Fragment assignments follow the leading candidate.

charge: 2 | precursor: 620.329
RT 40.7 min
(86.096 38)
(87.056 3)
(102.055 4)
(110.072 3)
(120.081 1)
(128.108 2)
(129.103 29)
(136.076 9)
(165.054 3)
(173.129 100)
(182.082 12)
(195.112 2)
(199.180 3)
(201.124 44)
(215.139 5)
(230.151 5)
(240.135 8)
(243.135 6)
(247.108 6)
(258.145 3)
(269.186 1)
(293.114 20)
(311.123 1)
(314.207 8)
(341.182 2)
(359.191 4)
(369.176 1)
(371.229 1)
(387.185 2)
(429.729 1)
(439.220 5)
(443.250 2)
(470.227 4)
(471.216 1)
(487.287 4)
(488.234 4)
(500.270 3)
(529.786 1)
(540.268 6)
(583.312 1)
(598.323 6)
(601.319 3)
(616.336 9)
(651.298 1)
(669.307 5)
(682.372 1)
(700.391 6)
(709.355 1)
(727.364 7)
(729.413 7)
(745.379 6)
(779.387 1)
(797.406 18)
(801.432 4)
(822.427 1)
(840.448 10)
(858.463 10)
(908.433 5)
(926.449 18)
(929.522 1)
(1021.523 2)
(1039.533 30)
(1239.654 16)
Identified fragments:
182.082,y1
311.123,y2
439.220,y3
540.268,y4
669.307,y5
797.406,y6
926.449,y7
1039.533,y8
201.124,b2
314.207,b3
443.250,b4
700.391,b6
801.432,b7
929.522,b8
529.786,b9(2+)
293.114,y2-H2O
651.298,y5-H2O
779.387,y6-H2O
908.433,y7-H2O
1021.523,y8-H2O
682.372,b6-H2O
173.129,a2
1239.654,p
215.139,internal-IE-CO
230.151,internal-TK
240.135,internal-EK-H2O
243.135,internal-IE
258.145,internal-EK
341.182,internal-KET-H2O
359.191,internal-KET
371.229,internal-IEK
487.287,internal-KETK
488.234,internal-EKET
500.270,internal-IEKE
86.096,immonium L/I
102.055,immonium E
136.076,immonium Y
Candidates, best first:
* SIIEKETKEY - high
Modified residues: none; Chemical formula: C55H90N12O20; Theoretical neutral mass: 1238.6394 Da; Matched intensity: 77%; Bond coverage: 8 of 9; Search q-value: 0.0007; Protein match: Lanosterol 14-alpha demethylase (CYP51A1, Q16850); Position in protein: 179-188; Taxon: Homo sapiens; Precursor neutral mass: 1238.643 Da; Order not shown by the fragments: S1-I2

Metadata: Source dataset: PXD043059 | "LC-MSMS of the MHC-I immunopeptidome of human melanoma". Sample organism: Homo sapiens. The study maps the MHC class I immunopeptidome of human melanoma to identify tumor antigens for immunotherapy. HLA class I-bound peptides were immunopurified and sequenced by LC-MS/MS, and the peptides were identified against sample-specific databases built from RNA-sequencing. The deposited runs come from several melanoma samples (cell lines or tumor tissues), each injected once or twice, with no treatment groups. Recorded for this sample: extract: MHC class I immunoprecipitated peptides. No protease digestion was performed before the peptides were measured. Acquisition instrument: orbitrap.